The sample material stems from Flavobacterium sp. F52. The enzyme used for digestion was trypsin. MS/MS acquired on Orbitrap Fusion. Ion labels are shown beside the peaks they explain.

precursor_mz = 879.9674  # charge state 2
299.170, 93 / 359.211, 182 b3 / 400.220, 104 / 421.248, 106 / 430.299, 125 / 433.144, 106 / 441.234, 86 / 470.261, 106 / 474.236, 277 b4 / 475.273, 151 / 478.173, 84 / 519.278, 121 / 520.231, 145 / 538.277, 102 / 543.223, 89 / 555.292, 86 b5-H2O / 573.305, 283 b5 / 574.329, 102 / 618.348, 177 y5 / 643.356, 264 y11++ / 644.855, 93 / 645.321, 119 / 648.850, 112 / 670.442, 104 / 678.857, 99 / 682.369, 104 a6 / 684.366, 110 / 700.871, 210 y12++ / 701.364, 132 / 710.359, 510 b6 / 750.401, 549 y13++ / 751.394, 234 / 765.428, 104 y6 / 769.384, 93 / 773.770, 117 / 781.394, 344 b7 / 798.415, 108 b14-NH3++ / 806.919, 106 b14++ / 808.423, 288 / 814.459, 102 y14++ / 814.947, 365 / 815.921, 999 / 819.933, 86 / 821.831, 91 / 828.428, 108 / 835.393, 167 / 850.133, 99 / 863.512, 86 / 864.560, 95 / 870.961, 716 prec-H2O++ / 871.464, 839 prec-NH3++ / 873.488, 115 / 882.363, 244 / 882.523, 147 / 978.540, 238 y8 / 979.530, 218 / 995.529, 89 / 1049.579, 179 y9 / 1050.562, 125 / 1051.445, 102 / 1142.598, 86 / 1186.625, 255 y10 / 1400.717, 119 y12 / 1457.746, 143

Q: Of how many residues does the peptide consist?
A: Its length is 15 residues.

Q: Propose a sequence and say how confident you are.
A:
#1 MKVDVHAVNFTVDRK | 0.99

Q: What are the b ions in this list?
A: b3, b4, b5, b6, b7 and b14.

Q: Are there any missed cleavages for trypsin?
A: 2: after K2 and R14.

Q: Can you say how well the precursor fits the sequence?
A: Compared with the calculated m/z (879.9696), the error amounts to -2.5 ppm.

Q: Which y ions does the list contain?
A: y5, y6, y8, y9, y10, y11, y12, y13 and y14.